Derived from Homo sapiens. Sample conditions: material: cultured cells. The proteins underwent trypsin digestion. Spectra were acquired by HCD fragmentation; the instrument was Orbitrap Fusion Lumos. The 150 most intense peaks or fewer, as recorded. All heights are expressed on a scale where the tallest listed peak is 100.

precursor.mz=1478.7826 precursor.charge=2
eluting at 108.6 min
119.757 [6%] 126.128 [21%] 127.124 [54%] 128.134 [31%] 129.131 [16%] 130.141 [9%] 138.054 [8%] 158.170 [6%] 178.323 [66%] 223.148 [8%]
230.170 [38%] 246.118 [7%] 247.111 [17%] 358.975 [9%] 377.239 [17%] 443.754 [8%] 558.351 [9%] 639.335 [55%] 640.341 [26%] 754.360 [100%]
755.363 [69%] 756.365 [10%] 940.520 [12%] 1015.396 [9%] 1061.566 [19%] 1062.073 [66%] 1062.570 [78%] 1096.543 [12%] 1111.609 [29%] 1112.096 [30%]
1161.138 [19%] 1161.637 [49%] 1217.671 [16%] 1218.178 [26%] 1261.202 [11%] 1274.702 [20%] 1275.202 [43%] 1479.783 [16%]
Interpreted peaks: 247.111: y2, 377.239: b1, 639.335: b3, 754.360: b4, 1061.566: b14++, 230.170: whole tag, 126.128: reporter, 127.124: reporter, 128.134: reporter, 129.131: reporter, 130.141: reporter, 640.341: b3 iso1, 755.363: b4 iso1, 756.365: b4 iso2
Shortlist:
  [+229.1629]-FFDDPMLLELAK[+229.1629]QDVVLNYPM 90%
Mods: a TMT 6/10/11-plex tag on the N-terminus and a TMT 6/10/11-plex tag on K12
Chemical formula: C132[13C]8H216N26[15N]2O37S2
Calculated monoisotopic mass: 2955.5532 Da
Precursor mass error: -0.9 ppm
Cleavages seen: 5 of 20
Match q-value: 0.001
Source protein: 116 kDa U5 small nuclear ribonucleoprotein component (EFTUD2, Q15029)
Taxon: Homo sapiens
Observed mass: 2955.551 Da